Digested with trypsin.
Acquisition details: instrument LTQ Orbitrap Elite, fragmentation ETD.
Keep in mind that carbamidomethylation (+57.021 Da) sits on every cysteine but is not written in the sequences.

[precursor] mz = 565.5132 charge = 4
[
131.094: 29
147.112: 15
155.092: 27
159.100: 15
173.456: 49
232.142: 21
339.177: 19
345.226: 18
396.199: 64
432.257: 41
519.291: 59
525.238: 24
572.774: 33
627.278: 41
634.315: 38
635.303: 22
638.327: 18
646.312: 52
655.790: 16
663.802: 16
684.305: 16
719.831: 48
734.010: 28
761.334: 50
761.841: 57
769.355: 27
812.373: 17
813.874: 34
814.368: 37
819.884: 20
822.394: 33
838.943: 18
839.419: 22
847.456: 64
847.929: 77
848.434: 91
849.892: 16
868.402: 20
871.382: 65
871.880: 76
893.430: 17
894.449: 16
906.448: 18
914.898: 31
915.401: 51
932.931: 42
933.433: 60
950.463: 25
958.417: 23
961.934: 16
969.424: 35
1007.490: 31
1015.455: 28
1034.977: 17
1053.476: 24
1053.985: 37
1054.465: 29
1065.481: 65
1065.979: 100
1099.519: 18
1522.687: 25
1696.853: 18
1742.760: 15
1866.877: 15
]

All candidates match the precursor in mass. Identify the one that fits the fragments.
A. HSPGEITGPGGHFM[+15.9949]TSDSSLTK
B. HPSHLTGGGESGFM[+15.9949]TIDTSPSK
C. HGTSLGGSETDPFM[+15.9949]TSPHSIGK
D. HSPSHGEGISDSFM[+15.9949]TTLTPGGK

Which one? A, HSPGEITGPGGHFM[+15.9949]TSDSSLTK.

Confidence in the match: 0.99
Marked peaks: 131.094: z1; 147.112: y1; 155.092: c1; 232.142: z2; 339.177: c3; 345.226: z3; 396.199: c4; 432.257: z4; 519.291: z5; 525.238: c5; 572.774: c12++; 627.278: z11++; 634.315: z6; 638.327: c6; 646.312: c13++; 655.790: z12++; 684.305: z13++; 719.831: c14++; 761.334: z15++; 761.841: z15++ M+1; 813.874: c16++; 822.394: z8; 868.402: z17++; 871.382: c17++; 871.880: c17++ M+1; 893.430: c9; 914.898: c18++; 915.401: c18++ M+1; 932.931: z18++; 933.433: z18++ M+1; 950.463: c10; 958.417: c19++; 969.424: z9; 1007.490: c11; 1053.476: z21++; 1053.985: z21++ M+1; 1065.481: c21++; 1065.979: c21++ M+1; 1522.687: z15+H